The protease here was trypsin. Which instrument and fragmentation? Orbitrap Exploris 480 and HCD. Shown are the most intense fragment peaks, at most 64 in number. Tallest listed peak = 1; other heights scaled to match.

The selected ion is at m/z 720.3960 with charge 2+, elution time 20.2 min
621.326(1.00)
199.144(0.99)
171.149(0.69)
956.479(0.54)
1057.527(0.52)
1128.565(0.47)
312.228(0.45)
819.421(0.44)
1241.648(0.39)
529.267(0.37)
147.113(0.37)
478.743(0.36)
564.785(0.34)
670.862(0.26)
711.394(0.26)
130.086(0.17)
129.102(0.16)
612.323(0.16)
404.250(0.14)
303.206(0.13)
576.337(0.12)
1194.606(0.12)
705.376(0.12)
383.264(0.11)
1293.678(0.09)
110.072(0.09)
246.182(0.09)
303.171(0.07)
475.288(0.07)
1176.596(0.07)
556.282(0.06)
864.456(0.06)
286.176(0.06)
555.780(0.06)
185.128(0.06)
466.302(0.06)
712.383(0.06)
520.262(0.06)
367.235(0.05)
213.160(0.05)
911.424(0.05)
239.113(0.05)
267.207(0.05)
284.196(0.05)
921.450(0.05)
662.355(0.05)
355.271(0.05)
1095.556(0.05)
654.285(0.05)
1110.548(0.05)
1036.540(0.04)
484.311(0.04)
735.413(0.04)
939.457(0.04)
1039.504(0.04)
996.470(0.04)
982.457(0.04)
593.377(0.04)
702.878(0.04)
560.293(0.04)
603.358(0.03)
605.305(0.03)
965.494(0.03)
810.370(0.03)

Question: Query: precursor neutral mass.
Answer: Neutral mass: 1438.777 Da; formula: (m/z − 1.00728) × 2.

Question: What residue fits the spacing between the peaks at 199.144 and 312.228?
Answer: The spacing comes out at 113.084. That corresponds to leucine or isoleucine (L/I), residue mass 113.084.

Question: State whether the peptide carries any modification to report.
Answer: No reportable modification.

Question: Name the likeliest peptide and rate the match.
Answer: VVLATHNETATGVK [99%]

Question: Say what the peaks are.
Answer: 147.11 -> y1; 246.18 -> y2; 303.21 -> y3; 404.25 -> y4; 475.29 -> y5; 576.34 -> y6; 705.38 -> y7; 819.42 -> y8; 956.48 -> y9; 478.74 -> y9++; 1057.53 -> y10; 529.27 -> y10++; 1128.57 -> y11; 564.79 -> y11++; 1241.65 -> y12; 621.33 -> y12++; 670.86 -> y13++; 199.14 -> b2; 312.23 -> b3; 383.26 -> b4; 484.31 -> b5; 735.41 -> b7; 864.46 -> b8; 1036.54 -> b10; 1194.61 -> b12; 1293.68 -> b13; 129.10 -> y1-H2O; 130.09 -> y1-NH3; 286.18 -> y3-NH3; 939.46 -> y9-NH3; 520.26 -> y10-H2O++; 1110.55 -> y11-H2O; 555.78 -> y11-H2O++; 612.32 -> y12-H2O++; 662.36 -> y13-NH3++; 466.30 -> b5-H2O; 603.36 -> b6-H2O; 560.29 -> b11-H2O++; 1176.60 -> b12-H2O; 171.15 -> a2; 355.27 -> a4; 711.39 -> precursor-H2O++; 185.13 -> LA internal; 213.16 -> VL internal; 239.11 -> TH internal; 284.20 -> VLA internal; 110.07 -> imm(H); 556.28 -> y11-H2O++ isotope